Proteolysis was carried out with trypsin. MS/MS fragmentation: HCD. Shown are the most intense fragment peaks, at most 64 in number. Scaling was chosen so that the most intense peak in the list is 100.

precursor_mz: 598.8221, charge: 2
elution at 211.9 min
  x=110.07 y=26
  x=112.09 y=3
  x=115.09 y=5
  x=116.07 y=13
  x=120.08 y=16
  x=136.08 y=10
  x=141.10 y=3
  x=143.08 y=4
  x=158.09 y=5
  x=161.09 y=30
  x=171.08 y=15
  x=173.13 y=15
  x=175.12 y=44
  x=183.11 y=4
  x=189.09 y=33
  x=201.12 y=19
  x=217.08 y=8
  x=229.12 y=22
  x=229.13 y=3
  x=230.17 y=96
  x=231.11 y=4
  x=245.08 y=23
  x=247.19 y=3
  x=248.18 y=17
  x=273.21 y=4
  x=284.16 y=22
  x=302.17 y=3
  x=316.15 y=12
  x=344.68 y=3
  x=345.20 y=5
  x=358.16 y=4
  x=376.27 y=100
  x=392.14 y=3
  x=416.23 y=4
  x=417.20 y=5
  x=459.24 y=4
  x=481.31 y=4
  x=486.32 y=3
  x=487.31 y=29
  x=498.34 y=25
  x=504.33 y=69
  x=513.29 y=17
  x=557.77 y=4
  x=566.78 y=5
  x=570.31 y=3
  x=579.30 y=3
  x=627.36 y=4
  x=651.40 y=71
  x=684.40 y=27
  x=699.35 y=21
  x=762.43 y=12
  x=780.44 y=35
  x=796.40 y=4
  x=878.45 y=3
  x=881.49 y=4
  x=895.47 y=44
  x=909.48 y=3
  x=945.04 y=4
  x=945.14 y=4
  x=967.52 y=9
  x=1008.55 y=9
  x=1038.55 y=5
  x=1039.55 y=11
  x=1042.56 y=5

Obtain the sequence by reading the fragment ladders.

Taking the precursor at m/z 598.8221 with its charge of 2+, we get a neutral mass of 1195.630 Da.

y fragments, read from the C-terminus, starting with one water and one proton (19.018):
y1 376.27: +357.25 = K(+229.16)
y2 504.33: +128.06 = Q
y3 651.40: +147.07 = F
y4 780.44: +129.04 = E
y5 895.47: +115.03 = D
y6 1008.55: +113.08 = L/I
What remains between the final y ion and the whole peptide (MH+)? 188.09 = a gap (could be S + T, in either order)

b series read N-terminus first; origin at a proton (1.007):
b2 189.09: +188.08 = a gap (could be S + T, in either order)
b3 302.17: +113.08 = L/I
b4 417.20: +115.03 = D

These singly charged ions give only part of the sequence: <gap 188.08>LDEFQK[TMT6plex]. L = Leu or Ile.

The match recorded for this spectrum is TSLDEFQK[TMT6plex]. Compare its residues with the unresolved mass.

TS weighs 188.080, for the gap of 188.08.
The peptide's calculated mass is 1195.629 Da.

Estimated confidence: very high, 99%
Peaks accounted for:
120.08 → imm F
161.09 → a2
171.08 → b2-H2O
173.13 → int SL-CO
183.11 → int SL-H2O
189.09 → b2
201.12 → int SL
217.08 → int DE-CO
229.12 → int LD
230.17 → whole tag
245.08 → int DE
284.16 → b3-H2O
302.17 → b3
316.15 → int SLD
358.16 → int LDE
376.27 → y1
392.14 → int DEF
417.20 → b4
486.32 → y2-H2O
487.31 → y2-NH3
504.33 → y2
651.40 → y3
762.43 → y4-H2O
780.44 → y4
878.45 → y5-NH3
895.47 → y5
1008.55 → y6